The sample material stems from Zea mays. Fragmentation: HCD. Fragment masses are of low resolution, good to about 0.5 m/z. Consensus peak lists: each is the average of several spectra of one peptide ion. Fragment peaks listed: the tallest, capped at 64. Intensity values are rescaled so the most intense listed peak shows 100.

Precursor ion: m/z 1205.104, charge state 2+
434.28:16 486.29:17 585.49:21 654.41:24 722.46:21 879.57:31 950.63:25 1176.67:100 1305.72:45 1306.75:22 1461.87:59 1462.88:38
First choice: LLGFM[+15.9949]AADLGVEPEALQDAFTGK (0.60)
Ions assigned:
y4-18 434.28
y14-18(2+) 722.46
y8 879.57
y9 950.63
y11 1176.67
y12 1305.72
y12 13C 1306.75
y14 1461.87
y14 13C 1462.88